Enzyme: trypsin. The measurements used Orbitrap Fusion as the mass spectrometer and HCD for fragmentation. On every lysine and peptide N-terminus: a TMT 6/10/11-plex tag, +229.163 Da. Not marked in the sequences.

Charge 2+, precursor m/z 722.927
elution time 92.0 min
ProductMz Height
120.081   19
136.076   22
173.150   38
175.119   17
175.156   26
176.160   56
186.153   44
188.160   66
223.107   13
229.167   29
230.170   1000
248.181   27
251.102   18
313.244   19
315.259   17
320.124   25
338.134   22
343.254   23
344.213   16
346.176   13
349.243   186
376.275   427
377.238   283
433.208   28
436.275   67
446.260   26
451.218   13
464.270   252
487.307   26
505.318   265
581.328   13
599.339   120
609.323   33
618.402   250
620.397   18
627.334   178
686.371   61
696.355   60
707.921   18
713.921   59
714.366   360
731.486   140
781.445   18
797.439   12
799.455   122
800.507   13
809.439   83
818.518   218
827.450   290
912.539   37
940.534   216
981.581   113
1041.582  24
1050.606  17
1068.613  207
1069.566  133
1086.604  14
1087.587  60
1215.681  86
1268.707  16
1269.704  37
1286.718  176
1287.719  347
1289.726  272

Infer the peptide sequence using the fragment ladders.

Precursor (2+) at m/z 722.927: neutral mass 1443.839 Da.

In the y series, reading runs from the C-terminus and begins at water plus a proton (19.018):
y1 376.275: +357.257 = K(+229.16)
y2 505.318: +129.043 = E
y3 618.402: +113.084 = L/I
y4 731.486: +113.084 = L/I
y5 818.518: +87.032 = S
y6 981.581: +163.063 = Y
y7 1068.613: +87.032 = S
Gap from the last y ion to MH+: 376.23 = F with the terminal +229.16

b ladder (N-terminus first), start = proton (1.007):
b1 377.238: +376.231 = F with the terminal +229.16
b2 464.270: +87.032 = S
b3 627.334: +163.064 = Y
b4 714.366: +87.032 = S
b5 827.450: +113.084 = L/I
b6 940.534: +113.084 = L/I
MH+ - H2O - last b ion: 486.30 = a gap, perhaps E + K(+229.16)

The sequence assigned to this spectrum is FSYSLLEK, and its computed mass is 1443.838 Da. The ladders do not distinguish L from I.

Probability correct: 99%
Assigned peaks:
mz,ion
230.170,intact tag
376.275,y1
714.366,b4
827.450,b5
377.238,b1
505.318,y2
464.270,b2
618.402,y3
818.518,y5
940.534,b6
1068.613,y7
349.243,a1
627.334,b3
731.486,y4
799.455,a5
599.339,a3
981.581,y6
809.439,b5-H2O
436.275,a2
686.371,a4
696.355,b4-H2O
713.921,p-H2O++
912.539,a6
609.323,b3-H2O
487.307,y2-H2O
446.260,b2-H2O
320.124,internal SYS-H2O
338.134,internal SYS
136.076,imm(Y)
120.081,imm(F)
251.102,internal SY
1050.606,y7-H2O
800.507,y5-H2O
223.107,internal SY-CO
451.218,internal SYSL